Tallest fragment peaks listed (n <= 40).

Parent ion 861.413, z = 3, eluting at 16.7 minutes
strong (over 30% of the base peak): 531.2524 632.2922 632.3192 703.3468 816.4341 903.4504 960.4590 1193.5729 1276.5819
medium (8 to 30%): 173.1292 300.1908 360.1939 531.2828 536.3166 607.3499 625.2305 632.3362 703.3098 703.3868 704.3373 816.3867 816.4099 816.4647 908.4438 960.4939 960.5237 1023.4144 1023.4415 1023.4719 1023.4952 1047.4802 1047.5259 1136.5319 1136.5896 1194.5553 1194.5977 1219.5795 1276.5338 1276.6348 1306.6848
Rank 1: SIVVHAGEDDLGLGGDSGSLATGNAGGR
Reliability: 99%
Close rivals: none in contention
Calculated monoisotopic mass: 2581.2368 Da
Explained intensity: 56%
Cleavages seen: 17 of 27
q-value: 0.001
Measured neutral mass: 2581.217 Da
Interpreted peaks: 173.1292 is a2 | 300.1908 is b3 | 360.1939 is y4 | 531.2524 is y6 | 536.3166 is b5 | 607.3499 is b6 | 632.3192 is y7 | 703.3468 is y8 | 816.4341 is y9 | 903.4504 is y10 | 908.4438 is b9 | 960.4939 is y11 | 1023.4719 is b10 | 1047.5259 is y12 | 1136.5319 is b11 | 1193.5729 is b12 | 1219.5795 is y14 | 1276.5819 is y15 | 1306.6848 is b13

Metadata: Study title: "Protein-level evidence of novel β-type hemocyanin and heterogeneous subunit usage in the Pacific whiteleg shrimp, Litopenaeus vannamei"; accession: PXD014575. Sample source (organism): Penaeus vannamei. Proteins were digested with trypsin. The peptides were measured on TripleTOF 5600.